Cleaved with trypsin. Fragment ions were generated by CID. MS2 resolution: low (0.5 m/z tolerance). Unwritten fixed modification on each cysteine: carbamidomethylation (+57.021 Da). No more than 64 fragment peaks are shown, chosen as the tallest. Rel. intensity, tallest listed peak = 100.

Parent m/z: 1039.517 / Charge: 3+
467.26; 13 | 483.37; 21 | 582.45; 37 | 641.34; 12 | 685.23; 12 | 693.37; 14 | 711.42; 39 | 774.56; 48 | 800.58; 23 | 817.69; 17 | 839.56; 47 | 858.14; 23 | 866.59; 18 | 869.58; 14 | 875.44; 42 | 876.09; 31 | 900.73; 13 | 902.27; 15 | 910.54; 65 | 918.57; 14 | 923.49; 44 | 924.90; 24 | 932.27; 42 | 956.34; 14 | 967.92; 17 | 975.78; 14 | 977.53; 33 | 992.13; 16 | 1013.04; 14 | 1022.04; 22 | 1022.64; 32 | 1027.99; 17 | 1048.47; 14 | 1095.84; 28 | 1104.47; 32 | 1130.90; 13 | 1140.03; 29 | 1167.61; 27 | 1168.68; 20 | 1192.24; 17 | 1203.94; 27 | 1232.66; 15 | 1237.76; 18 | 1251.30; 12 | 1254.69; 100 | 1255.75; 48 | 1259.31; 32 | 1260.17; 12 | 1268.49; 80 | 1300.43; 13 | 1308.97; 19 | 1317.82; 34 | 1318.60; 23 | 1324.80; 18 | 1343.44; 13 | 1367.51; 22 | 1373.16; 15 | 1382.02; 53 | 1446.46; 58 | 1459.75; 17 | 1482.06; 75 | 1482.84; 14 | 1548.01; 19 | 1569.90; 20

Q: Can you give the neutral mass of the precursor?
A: It comes to 3115.529 Da, via (m/z − 1.00728) × 3.

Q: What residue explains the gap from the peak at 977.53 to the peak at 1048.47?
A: They sit 70.94 apart, and that matches alanine (A) (residue mass 71.04).

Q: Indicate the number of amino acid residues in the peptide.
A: 29 residues long.

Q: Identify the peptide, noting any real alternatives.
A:
* AQQAAIK[+8.0142]EEASANNLSDISQEAQEVQEAK[+8.0142]	0.99

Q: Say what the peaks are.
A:
- 483.37: y4
- 582.45: y5
- 711.42: y6
- 839.56: y7
- 910.54: y8
- 1167.61: y10
- 1254.69: y11
- 1569.90: y14
- 956.34: y17^2
- 977.53: b9
- 1048.47: b10
- 774.56: b15^2
- 875.44: b17^2
- 932.27: b18^2
- 975.78: b19^2
- 1104.47: b21^2
- 1140.03: b22^2
- 1203.94: b23^2
- 1268.49: b24^2
- 1317.82: b25^2
- 1382.02: b26^2
- 1446.46: b27^2
- 1482.06: b28^2
- 866.59: b17-H2O^2
- 1168.68: y10 iso1
- 1255.75: y11 iso1